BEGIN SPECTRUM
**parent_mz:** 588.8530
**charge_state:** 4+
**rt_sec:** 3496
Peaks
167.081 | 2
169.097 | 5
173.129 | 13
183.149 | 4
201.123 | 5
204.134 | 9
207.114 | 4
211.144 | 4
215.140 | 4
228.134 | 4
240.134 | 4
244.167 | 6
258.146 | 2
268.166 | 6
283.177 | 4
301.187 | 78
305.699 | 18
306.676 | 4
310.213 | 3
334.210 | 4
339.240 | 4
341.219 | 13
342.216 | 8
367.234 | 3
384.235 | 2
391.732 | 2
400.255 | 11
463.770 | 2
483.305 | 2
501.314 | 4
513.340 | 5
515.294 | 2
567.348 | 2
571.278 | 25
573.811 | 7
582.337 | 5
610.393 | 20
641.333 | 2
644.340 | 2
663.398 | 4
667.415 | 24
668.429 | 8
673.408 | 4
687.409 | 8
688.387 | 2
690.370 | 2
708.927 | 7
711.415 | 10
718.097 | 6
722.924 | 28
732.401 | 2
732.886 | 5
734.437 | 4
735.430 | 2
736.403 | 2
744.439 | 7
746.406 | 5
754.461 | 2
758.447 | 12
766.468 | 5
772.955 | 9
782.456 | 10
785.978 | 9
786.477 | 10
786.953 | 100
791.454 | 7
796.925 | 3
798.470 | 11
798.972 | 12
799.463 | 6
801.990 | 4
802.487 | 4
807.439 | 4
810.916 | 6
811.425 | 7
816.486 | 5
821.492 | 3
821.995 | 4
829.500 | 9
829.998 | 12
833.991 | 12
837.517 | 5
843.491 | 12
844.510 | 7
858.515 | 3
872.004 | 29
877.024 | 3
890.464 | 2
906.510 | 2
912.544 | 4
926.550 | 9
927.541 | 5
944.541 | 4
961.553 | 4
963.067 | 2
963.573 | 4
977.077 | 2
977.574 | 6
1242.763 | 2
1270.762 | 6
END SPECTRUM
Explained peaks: 169.10: internal AP; 173.13: a2; 183.15: internal PL-CO; 201.12: b2; 204.13: y2; 211.14: internal PL; 228.13: internal GLG; 240.13: internal APA; 244.17: a3; 258.15: b5^2; 268.17: internal PVA; 283.18: y3-H2O; 301.19: y3; 305.70: y6^2; 306.68: b6^2; 310.21: internal PLV; 334.21: y7^2; 367.23: internal GPLV; 391.73: b8^2; 400.26: y4; 513.34: y5; 515.29: b5; 582.34: b12^2; 610.39: y6; 667.42: y7; 687.41: b14^2; 711.42: b7; 718.10: y23^3; 722.92: b15^2; 754.46: a8; 758.45: b16^2; 782.46: b8; 785.98: y17^2; 786.48: y17^2 iso1; 786.95: b17^2; 821.49: y18^2; 822.00: y18^2 iso1; 837.52: y9; 843.49: b18^2; 872.00: b19^2; 963.07: y21^2; 963.57: y21^2 iso1; 977.08: b21^2
Putative IDs:
  TVARSPVAPARGPLAAGLGPLVPGK (prob. 0.99)
Mods: none
Formula: C106H182N32O28
Monoisotopic mass: 2351.3801 Da
Precursor mass error: +1.2 ppm
Matched intensity: 62%
Backbone bonds with an ion: 17 of 24
Source protein: Transcription factor MafG (MAFG, O15525)
Residues: 120-144
Protein's organism: Homo sapiens
Residues the ladder does not order: T1-V2, A3-R4, P9-G12, P13-L14, G24-K25

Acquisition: Sampled organism(s): Homo sapiens. Sample conditions: strain: U2OS; treatment: hydroxyurea; time: 2 h; extract: His10-SUMO-2 conjugate purification (denaturing). Proteolysis was carried out with trypsin. Fragmentation | HCD.